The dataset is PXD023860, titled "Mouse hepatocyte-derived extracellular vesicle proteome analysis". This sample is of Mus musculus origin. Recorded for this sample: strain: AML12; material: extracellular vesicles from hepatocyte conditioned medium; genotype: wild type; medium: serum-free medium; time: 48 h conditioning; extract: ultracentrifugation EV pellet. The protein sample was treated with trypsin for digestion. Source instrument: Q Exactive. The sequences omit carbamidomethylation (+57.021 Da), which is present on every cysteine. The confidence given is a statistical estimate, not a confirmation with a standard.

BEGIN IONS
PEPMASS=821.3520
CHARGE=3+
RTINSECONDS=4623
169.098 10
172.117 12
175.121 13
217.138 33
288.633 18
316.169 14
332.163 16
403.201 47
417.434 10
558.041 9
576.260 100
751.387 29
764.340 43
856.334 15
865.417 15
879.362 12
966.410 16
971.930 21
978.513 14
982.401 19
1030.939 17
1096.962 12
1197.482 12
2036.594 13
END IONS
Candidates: {"APFSPPPGPPCCSGSSDSTPGCSR": "fairly confident"}
Modifications: only the fixed ones
Calculated mass: 2461.0097 Da
Error: +9.9 ppm
Share of listed intensity explained: 66%
Observed mass: 2461.034 Da
Explained peaks: 576.260 y5, 403.201 b4, 764.340 y7, 751.387 b8, 288.633 y5^2+, 332.163 int PFS, 966.410 y9, 856.334 y16^2+, 316.169 b3, 175.121 y1, 879.362 y8, 1197.482 y12, 169.098 b2